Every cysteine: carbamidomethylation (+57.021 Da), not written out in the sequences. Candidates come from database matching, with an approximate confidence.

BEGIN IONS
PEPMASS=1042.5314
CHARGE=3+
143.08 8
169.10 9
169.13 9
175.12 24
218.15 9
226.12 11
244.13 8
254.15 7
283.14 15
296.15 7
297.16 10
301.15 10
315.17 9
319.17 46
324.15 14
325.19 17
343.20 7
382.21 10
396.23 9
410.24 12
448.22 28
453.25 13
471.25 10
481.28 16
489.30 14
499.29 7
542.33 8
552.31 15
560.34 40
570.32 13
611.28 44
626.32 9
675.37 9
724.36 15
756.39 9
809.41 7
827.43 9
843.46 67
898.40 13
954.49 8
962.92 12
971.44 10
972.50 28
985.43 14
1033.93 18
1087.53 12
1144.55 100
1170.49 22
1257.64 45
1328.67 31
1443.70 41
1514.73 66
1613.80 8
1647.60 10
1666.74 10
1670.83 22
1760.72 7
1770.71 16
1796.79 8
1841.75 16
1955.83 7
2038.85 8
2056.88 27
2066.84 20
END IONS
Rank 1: ALSAACAAAVRAAASLGVADALGDEPADAGTLAK
Certainty: 90%
Modifications: only the fixed ones | Molecular formula: C131H221N39O47S | Calculated monoisotopic mass: 3124.5823 Da | Precursor mass error: -3.2 ppm | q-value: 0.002 | Protein: Multifunctional cyclase-dehydratase-3-O-methyl transferase TcmN (tcmN1, A0ABY3YTA2) | Location: 20-53 | Organism: Streptomyces rimosus | Measured neutral mass: 3124.572 Da | Residues the ladder does not order: A1-A4, A5-L16, P26-A27, G30-L32, A33-K34
Fragment ions:
ion	m/z
y2+ +AK	218.15
y5+ +GTL	489.30
y6+ +A	560.34
y7+ +D	675.37
y9+ +PA	843.46
y10+ +E	972.50
y11+ +D	1087.53
y12+ +G	1144.55
y13+ +L	1257.64
y14+ +A	1328.67
y15+ +D	1443.70
y16+ +A	1514.73
y17+ +V	1613.80
y18+ +G	1670.83
b4+	343.20
y6-H2O+	542.33
y10-H2O+	954.49
b3-H2O+	254.15
b4-H2O+	325.19
b5-H2O+	396.23
AA internal	143.08
PA internal	169.10
AAAS internal	301.15

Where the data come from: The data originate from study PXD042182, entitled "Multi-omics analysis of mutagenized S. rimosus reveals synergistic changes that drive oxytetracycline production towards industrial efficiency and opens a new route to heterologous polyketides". Taxonomy: Streptomyces rimosus subsp. rimosus. Sample conditions: material: cells. Digest: trypsin. The peptides were measured on Q Exactive HF. These are deconvoluted peaks, so an ion of higher charge, the precursor included, can appear at its 1+ m/z.